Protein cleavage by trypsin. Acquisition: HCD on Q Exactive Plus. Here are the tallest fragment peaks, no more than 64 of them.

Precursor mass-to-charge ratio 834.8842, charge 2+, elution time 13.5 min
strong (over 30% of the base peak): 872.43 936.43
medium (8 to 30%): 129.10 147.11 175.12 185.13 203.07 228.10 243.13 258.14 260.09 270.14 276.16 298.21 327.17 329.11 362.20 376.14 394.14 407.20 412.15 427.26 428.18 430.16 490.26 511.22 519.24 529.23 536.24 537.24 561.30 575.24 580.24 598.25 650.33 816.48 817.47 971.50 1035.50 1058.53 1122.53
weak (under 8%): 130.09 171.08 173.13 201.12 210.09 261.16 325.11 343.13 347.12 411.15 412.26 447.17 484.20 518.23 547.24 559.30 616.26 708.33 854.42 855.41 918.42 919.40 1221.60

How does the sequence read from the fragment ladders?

Neutral precursor mass: 1667.754 Da, from m/z 834.8842 at charge 2+.

Series: y; read from: C-terminus; start: water plus a proton (19.018):
y1 147.11: +128.09 = K
y2 261.16: +114.05 = N
y3 362.20: +101.04 = T
y4 490.26: +128.06 = Q
y5 561.30: +71.04 = A
y6 708.33: +147.03 = M(+15.99)
y8 936.43: +228.10 = maybe D + L/I, or E + V, or M + P, or N + N; order not shown
y9 1035.50: +99.07 = V
y10 1122.53: +87.03 = S
y11 1221.60: +99.07 = V
End of the y ladder to MH+: 447.16 = a gap of unknown composition

b series, read from the N-terminus, beginning at a proton (1.007):
b2 203.07: +202.06 = maybe A + M, or D + S; order not shown
b3 260.09: +57.02 = G
b4 347.12: +87.03 = S
b6 547.24: +200.12 = maybe L/I + S, or T + V; order not shown

Given the precursor mass, the b ion at 347.12 and the y ion at 1221.60 break bonds that are 101.05 apart: T

The steps fix [202.06]GSTVSV[228.10]M(ox)AQTNK, where a mass stands for residues that they leave open.

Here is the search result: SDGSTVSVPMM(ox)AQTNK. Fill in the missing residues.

The gap of 202.06 is SD, calculated 202.059.
The gap of 228.10 is PM, calculated 228.093.
Peptide mass: 1667.749 Da (calculated).

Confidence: fairly confident, 95%
Labelled peaks:
936.43,y_8
872.43,y_8-CH4SO
1122.53,y_10
260.09,b_3
1058.53,y_10-CH4SO
129.10,y_1-H2O
430.16,b_5-H2O
147.11,y_1
203.07,b_2
561.30,y_5
529.23,b_6-H2O
376.14,int(PMM(ox))
1035.50,y_9
329.11,b_4-H2O
971.50,y_9-CH4SO
362.20,y_3
490.26,y_4
347.12,b_4
616.26,b_7-H2O
1221.60,y_11
708.33,y_6
919.40,y_8-NH3
130.09,y_1-NH3
918.42,y_8-H2O
547.24,b_6
261.16,y_2